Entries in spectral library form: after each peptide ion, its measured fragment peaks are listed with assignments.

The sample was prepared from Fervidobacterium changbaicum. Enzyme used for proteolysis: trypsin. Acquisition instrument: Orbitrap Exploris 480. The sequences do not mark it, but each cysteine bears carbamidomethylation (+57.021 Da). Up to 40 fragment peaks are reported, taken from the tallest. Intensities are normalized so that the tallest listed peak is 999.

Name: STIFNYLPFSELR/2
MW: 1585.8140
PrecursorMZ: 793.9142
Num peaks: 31
120.081 129 immonium F
129.102 80
135.855 32
136.076 48 immonium Y
161.091 46 a(2)
164.962 29
171.077 70 b(2)-18
175.119 54 y(1)
189.087 107 b(2)
226.552 999
249.526 27
261.158 48 internal IF
262.119 85 internal FN
283.765 29
284.161 209 b(3)-18
288.205 71 y(2)
302.172 46 b(3)
375.204 41 internal IFN
387.088 39
419.868 39
425.183 48 internal FNY
493.244 45
546.253 36 b(5)-17
731.370 46 y(6)-17
748.398 696 y(6)
844.441 34
861.486 306 y(7)
1024.541 206 y(8)
1138.594 254 y(9)
1197.486 33
1285.659 247 y(10)
Match confidence: 99%

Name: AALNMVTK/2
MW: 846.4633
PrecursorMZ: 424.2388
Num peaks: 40
120.081 347
129.102 275 y(1)-18
130.086 113 y(1)-17
136.076 290
143.081 826 b(2)
147.112 317 y(1)
157.133 333 internal AL-28
171.112 59
175.119 101
185.128 100 internal AL
185.165 85
201.124 67 internal VT
211.144 58
218.096 76 internal NM-28
226.559 257
228.134 516 internal LN
230.149 111 y(2)-18
233.128 90
246.091 256 internal NM
248.160 641 y(2)
283.144 88
299.170 106 internal ALN
332.163 61 internal MVT
345.157 162 internal NMV
347.228 353 y(3)
359.174 416 internal LNM
373.707 66
396.271 206
446.208 70 internal NMVT
458.244 77 internal LNMV
478.267 322 y(4)
486.294 127
575.288 158 y(5)-17
592.311 915 y(5)
688.371 60 y(6)-17
705.395 999 y(6)
707.393 59
747.372 98
776.433 330 y(7)
860.461 50
Match confidence: 99%

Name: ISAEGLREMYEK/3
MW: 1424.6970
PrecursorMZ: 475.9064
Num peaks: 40
120.081 318
129.102 671 y(1)-18
130.086 377 y(1)-17
131.081 256
136.075 653 immonium Y
143.117 313
147.113 567 y(1)
158.092 160
159.077 249
159.092 128
159.112 402
170.060 146
171.113 203
173.129 263 a(2)
174.069 104
175.119 999
187.144 113
201.124 136 b(2)
226.543 296
258.145 186 y(2)-18
276.154 136 y(2)
289.133 905
306.159 97
331.197 102
441.228 135
459.240 337
513.257 150 y(8)^2
577.779 97 y(9)^2
613.296 260 y(10)^2
656.812 615 y(11)^2
766.361 208
789.366 115
874.408 200
1009.460 141
1025.509 124 y(8)
1037.471 178
1079.488 113
1138.517 142
1154.549 101 y(9)
1166.529 248
Match confidence: 99%